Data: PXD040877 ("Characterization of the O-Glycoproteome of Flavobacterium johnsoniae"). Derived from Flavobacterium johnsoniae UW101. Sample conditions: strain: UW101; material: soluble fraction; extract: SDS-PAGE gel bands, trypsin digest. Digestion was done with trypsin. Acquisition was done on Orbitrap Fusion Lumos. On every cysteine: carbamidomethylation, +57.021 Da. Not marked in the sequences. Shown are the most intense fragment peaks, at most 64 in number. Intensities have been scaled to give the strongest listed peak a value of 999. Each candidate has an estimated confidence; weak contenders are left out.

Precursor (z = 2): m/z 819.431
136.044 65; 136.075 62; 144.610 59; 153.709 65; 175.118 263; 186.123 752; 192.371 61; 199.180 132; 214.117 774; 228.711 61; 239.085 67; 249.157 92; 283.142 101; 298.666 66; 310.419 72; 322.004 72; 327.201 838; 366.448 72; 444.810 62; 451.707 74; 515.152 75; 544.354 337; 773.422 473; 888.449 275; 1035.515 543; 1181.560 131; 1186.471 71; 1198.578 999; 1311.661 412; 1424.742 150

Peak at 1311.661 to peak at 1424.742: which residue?
The match is leucine or isoleucine (L/I): gap 113.081, residue mass 113.084.

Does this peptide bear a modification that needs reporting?
None.

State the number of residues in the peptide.
It has 13 residues.

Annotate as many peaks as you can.
175.118 → y1 +R
544.354 → y4 +LQK
773.422 → y6 +ND
888.449 → y7 +D
1035.515 → y8 +F
1198.578 → y9 +Y
1311.661 → y10 +I
1424.742 → y11 +L
214.117 → b2 +NV
327.201 → b3 +L
1181.560 → y9-NH3
186.123 → a2
136.075 → Y immonium

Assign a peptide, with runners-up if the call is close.
NVLIYFDNDLQKR
Est. probability: 0.99

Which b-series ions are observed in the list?
b2 and b3.

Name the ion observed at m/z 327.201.
Ion b3 is the peak at m/z 327.201: the first 3 residues (NVL), charge 1+.

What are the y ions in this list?
y1, y4, y6, y7, y8, y9, y10 and y11.